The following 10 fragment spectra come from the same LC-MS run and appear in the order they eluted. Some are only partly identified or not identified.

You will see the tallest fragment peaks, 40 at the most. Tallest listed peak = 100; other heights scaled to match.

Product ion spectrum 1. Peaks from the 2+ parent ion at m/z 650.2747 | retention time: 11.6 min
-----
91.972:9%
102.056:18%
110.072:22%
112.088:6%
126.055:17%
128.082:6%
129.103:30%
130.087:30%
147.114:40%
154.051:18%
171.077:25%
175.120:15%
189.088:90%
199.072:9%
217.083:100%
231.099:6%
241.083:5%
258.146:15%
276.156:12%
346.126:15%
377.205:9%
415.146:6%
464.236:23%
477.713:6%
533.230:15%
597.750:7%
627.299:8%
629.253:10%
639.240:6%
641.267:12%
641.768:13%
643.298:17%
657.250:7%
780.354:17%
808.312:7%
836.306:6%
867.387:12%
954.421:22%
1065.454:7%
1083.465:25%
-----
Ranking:
1. SEESSH[Oxidation]YSTEK (30%)
Peak annotations:
217.08  b2
189.09  a2
147.11  y1
129.10  y1-H2O
130.09  y1-NH3
1083.47  y9
464.24  y4
110.07  H immonium
954.42  y8
102.06  E immonium
780.35  y6
346.13  b3
533.23  y9-H2O^2
258.15  y2-H2O
641.77  prec-H2O^2 13C
276.16  y2
867.39  y7
641.27  prec-H2O^2
377.21  y3
199.07  b2-H2O
627.30  y5
597.75  y10-H2O^2
808.31  a7
1065.45  y9-H2O
836.31  b7
477.71  y8^2
415.15  b4-H2O
231.10  TE internal

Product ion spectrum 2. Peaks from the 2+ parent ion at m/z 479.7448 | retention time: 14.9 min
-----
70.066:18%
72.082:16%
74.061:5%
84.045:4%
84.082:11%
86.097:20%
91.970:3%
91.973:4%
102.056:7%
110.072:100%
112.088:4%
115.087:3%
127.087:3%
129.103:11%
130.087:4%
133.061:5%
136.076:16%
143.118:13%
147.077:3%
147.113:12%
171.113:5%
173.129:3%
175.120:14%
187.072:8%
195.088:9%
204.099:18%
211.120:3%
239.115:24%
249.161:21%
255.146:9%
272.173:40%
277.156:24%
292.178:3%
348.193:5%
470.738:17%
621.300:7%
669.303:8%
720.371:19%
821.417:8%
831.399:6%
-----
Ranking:
1. HTVYGEPR (99%)
Modified residues: none
Chemical formula: C42H63N13O13
Monoisotopic mass: 957.4668 Da
From protein: Melanoma-associated antigen 4 (MAGEA4, P43358)
Order not shown by the fragments: Y4-E6
Peak annotations:
110.07  H immonium
272.17  y2
239.12  b2
720.37  y6
70.07  P immonium
470.74  prec-H2O^2
72.08  V immonium
136.08  Y immonium
175.12  y1
255.15  y2-NH3
669.30  b6-H2O
187.07  GE internal
821.42  y7
621.30  y5
102.06  E immonium
74.06  T immonium
112.09  R-NH3 immonium
84.05  E-H2O immonium
211.12  a2

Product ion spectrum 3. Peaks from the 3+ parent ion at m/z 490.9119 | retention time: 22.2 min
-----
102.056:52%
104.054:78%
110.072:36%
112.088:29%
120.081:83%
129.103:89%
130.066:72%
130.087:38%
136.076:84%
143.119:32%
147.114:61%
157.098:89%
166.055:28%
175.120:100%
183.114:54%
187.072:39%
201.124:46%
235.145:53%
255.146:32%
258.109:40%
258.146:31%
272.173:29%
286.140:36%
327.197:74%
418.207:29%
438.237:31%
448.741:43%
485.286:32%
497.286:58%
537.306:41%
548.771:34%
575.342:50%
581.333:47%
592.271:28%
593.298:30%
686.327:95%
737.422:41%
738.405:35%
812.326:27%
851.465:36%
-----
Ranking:
1. VGEAW[Dioxidation]QDRPGAPR (85%)
Modified residues: dioxidation on W5
Chemical formula: C62H95N21O21
Monoisotopic mass: 1469.7011 Da
From protein: Zinc finger protein 185 (ZNF185, O15231)
Order not shown by the fragments: A4-W5, Q6-D7, P9-A11
Peak annotations:
175.12  y1
686.33  y12^2
129.10  a2
157.10  b2
327.20  y6^2
497.29  y5
102.06  E immonium
448.74  y8^2
258.11  GEA internal
286.14  b3
548.77  y9-H2O^2
255.15  y2-NH3
258.15  a3
593.30  y10^2
112.09  R-NH3 immonium
272.17  y2

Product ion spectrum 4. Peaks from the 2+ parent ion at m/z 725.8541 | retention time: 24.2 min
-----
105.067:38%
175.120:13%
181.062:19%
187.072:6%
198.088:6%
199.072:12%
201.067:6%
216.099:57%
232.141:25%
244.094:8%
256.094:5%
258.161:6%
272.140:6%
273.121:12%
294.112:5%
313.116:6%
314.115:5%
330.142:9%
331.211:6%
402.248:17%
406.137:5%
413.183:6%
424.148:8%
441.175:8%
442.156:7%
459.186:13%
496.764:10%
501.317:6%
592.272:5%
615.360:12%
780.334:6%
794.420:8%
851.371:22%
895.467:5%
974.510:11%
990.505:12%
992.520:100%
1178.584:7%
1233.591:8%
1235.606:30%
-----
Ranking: no reliable match

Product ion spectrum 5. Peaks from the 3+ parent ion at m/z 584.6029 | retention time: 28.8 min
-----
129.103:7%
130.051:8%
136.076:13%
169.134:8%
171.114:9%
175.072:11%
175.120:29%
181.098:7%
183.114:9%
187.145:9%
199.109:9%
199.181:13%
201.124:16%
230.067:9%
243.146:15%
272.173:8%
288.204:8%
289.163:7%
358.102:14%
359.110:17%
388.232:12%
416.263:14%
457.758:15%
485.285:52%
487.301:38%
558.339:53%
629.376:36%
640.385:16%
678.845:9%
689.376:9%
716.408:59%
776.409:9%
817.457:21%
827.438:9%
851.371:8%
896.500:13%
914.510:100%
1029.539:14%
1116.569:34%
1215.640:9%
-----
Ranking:
1. M[Dioxidation]DEEVSDPTSAAAQLR (85%)
Modified residues: dioxidation on M1
Chemical formula: C69H114N20O31S
Monoisotopic mass: 1750.7680 Da
From protein: UV-stimulated scaffold protein A (UVSSA, Q2YD98)
Order not shown by the fragments: M1-E4
Peak annotations:
914.51  y9
716.41  y7
558.34  y5
487.30  y4
629.38  y6
1116.57  y11
175.12  y1
817.46  y8
457.76  y9^2
416.26  y3
1029.54  y10
896.50  y9-H2O
171.11  PT-CO internal
1215.64  y12
199.11  PT internal
288.20  y2
181.10  PT-H2O internal

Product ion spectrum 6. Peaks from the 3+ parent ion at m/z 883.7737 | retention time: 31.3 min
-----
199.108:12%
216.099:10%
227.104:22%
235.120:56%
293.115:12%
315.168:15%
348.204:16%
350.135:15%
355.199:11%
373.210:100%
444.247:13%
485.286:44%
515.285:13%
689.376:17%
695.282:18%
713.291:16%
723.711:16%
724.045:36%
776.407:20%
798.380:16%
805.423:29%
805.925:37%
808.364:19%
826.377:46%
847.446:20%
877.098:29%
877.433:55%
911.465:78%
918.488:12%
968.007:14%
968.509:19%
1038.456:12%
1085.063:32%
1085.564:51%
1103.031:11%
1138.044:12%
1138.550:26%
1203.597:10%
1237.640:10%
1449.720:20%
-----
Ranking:
1. EGYEPHIPDHLRPEYGLEAAPEK picked at isotope +2 (90%)
Modified residues: none
Chemical formula: C119H175N31O38
Monoisotopic mass: 2646.2714 Da
From protein: UV-stimulated scaffold protein A (UVSSA, Q2YD98)
Order not shown by the fragments: E1-Y3, P5-H6, P8-D9, H10-R12, P13-E18, P21-K23
Peak annotations:
373.21  y3
911.47  y16^2
235.12  PH internal
877.43  prec-NH3^3
1085.56  y19^2 13C
826.38  b7
805.93  y14^2 13C
1085.06  y19^2
805.42  y14^2
877.10  prec-H2O^3
1138.55  b20^2 13C
227.10  EP internal
968.51  y17^2 13C
808.36  b7-H2O
695.28  b6-H2O
798.38  a7
348.20  PHI internal
713.29  b6
350.14  b3
968.01  y17^2
515.29  y5
444.25  y4
1138.04  b20^2
1038.46  b9
199.11  EP-CO internal
293.12  YE internal
355.20  y3-H2O
1203.60  y11

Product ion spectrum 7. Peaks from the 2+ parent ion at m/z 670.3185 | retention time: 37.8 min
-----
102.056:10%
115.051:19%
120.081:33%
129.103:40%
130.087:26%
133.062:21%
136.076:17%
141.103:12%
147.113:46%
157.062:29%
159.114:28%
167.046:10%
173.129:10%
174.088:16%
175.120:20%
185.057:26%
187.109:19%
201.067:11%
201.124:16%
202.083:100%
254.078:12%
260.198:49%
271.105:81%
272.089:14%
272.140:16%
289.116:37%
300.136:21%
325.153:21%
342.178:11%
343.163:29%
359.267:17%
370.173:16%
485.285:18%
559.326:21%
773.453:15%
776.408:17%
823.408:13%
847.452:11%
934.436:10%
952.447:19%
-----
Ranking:
1. SNSVEMDW[Dioxidation]VLK (50%)
2. SNSVEM[Dioxidation]DWVLK (40%)
Positional isomers that this scan does not fully resolve.
From protein: Heterogeneous nuclear ribonucleoprotein H2 (HNRNPH2, P55795)
Peak annotations under the best match:
202.08  b2
271.11  b3-H2O
260.20  y2
147.11  y1
129.10  y1-H2O
289.12  b3
159.11  SV-CO internal
185.06  b2-NH3
130.09  y1-NH3
559.33  y4-H2O
952.45  y7
187.11  SV internal
359.27  y3
370.17  b4-H2O
174.09  a2
272.09  b3-NH3
823.41  y6
102.06  E immonium
934.44  y7-H2O

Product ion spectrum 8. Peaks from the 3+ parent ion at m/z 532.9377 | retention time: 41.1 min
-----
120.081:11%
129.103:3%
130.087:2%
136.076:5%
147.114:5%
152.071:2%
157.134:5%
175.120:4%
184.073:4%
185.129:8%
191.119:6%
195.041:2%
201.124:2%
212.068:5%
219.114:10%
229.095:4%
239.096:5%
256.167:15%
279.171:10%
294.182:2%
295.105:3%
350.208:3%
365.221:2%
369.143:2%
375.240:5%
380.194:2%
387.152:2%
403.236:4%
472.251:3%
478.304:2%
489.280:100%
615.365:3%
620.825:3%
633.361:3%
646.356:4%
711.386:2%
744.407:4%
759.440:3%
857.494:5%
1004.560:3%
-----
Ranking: no confident match

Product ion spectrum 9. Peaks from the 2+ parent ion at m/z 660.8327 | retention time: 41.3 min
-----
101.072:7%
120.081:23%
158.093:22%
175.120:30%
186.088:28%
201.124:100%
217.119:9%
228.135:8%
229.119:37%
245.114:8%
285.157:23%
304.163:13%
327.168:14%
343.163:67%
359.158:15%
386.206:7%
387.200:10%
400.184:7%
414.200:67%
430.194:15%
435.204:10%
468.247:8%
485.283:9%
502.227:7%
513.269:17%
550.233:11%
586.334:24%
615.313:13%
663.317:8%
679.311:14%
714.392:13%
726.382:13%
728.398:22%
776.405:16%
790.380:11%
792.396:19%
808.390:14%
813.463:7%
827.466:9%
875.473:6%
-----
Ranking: no confident match

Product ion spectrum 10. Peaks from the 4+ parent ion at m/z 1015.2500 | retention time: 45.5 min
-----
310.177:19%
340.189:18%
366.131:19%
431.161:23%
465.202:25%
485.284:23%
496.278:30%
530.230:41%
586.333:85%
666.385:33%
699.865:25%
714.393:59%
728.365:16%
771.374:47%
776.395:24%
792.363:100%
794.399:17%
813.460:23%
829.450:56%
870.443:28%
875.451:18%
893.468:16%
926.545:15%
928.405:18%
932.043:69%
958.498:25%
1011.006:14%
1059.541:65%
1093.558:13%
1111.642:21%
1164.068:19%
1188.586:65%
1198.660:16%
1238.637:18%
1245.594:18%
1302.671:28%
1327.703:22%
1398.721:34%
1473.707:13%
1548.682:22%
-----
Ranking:
1. YSDLTTLVAFPSSSVYPTKDEENN[Deamidated]PLETEYGLSVYK (35%)
2. YSDLTTLVAFPSSSVYPTKDEEN[Deamidated]NPLETEYGLSVYK (30%)
3. YSDLTTLVAFPSSSVYPTKDEENNPLETEYGLSVYK picked at isotope +1 (15%)
From protein: DNA replication licensing factor MCM3 (MCM3, P25205)
Peak annotations under the best match:
1059.54  y9
1188.59  y10
829.45  y7
1398.72  y12
666.39  y6
496.28  y4
958.50  y8
699.87  y12^2
776.40  b7-H2O
366.13  b3
310.18  y2
1164.07  y20^2
1245.59  y21^2
340.19  PLE internal
875.45  b8-H2O
794.40  b7
893.47  b8
1093.56  b10-H2O

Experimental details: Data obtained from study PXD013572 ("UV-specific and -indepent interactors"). Taxonomy: Homo sapiens. Chromatin-enriched fractions, benzonase-solubilised, GFP-Trap pull-down 1 h after UV-C (20 J/m2) or mock; on-bead trypsin digestion, C18 StageTip desalting; EASY-nLC 1000 C18 nanoLC, Q Exactive positive-mode top-7 DDA, label-free quantification in MaxQuant. The digesting enzyme was trypsin. MS/MS on Q Exactive, fragmentation by HCD.